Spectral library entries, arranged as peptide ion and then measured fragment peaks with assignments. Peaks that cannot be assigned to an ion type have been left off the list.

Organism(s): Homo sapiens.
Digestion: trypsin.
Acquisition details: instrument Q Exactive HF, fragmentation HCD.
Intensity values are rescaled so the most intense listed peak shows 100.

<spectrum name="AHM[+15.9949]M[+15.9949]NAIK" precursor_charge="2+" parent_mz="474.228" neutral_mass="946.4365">
<msms>
  <pt mz="84.081" abundance="46" ann="imm. K-NH3"/>
  <pt mz="86.097" abundance="54" ann="imm. L/I"/>
  <pt mz="110.072" abundance="19" ann="imm. H"/>
  <pt mz="129.102" abundance="66" ann="y1-H2O"/>
  <pt mz="130.086" abundance="35" ann="y1-NH3"/>
  <pt mz="147.113" abundance="72" ann="y1"/>
  <pt mz="181.109" abundance="29" ann="a2"/>
  <pt mz="209.104" abundance="100" ann="b2"/>
  <pt mz="260.198" abundance="10" ann="y2"/>
  <pt mz="309.113" abundance="13" ann="b5++"/>
  <pt mz="344.631" abundance="14" ann="b6++"/>
  <pt mz="406.708" abundance="55" ann="y7-CH4SO++"/>
  <pt mz="438.707" abundance="32" ann="y7++"/>
  <pt mz="442.227" abundance="73" ann="p-CH4SO++"/>
  <pt mz="480.161" abundance="8" ann="internal-M[+15.9949]M[+15.9949]NA"/>
  <pt mz="592.312" abundance="8" ann="y5"/>
  <pt mz="617.217" abundance="13" ann="b5"/>
  <pt mz="624.254" abundance="20" ann="b6-CH4SO"/>
  <pt mz="675.351" abundance="46" ann="y6-CH4SO"/>
  <pt mz="688.255" abundance="20" ann="b6"/>
  <pt mz="739.348" abundance="20" ann="y6"/>
</msms>
</spectrum>
ID confidence: 0.99